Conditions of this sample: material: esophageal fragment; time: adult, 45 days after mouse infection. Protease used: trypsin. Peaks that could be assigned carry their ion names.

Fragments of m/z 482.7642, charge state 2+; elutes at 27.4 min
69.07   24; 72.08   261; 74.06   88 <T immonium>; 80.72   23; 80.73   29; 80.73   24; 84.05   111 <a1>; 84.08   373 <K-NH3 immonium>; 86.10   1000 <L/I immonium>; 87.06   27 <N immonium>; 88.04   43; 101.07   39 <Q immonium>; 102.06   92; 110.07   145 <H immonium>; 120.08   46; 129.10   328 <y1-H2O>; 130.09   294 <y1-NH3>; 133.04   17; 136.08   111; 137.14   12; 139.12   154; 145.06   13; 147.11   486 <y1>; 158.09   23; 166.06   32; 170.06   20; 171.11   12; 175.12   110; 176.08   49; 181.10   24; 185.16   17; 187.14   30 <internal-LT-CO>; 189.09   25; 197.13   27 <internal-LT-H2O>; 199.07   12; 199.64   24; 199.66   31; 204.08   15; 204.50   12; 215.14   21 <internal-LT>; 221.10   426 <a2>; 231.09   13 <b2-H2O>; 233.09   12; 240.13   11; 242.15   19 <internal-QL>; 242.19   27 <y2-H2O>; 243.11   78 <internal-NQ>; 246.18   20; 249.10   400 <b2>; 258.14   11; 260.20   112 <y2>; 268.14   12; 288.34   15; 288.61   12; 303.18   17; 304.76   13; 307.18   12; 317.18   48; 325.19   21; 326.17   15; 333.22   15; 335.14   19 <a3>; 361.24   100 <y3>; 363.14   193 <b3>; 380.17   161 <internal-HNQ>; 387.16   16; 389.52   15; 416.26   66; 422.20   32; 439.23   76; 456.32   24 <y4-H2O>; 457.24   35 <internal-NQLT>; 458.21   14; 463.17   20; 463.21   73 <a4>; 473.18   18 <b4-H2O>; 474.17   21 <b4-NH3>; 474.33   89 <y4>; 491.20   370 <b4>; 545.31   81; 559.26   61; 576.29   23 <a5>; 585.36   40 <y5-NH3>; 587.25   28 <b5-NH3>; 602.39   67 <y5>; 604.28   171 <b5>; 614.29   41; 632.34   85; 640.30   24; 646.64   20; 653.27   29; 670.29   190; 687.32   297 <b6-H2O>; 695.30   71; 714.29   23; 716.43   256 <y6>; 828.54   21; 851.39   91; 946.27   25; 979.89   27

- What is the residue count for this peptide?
  8 residues.

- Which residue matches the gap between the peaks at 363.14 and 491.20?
  The spacing of 128.06 matches glutamine (Q), whose residue mass is 128.06.

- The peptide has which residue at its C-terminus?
  K = lysine.

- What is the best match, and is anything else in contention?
  (pyro)-QHNQLTIK, almost certain, 99%

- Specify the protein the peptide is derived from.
  Uncharacterized protein (c15790_g1_i1, A0A146MG53), residues 123 to 130.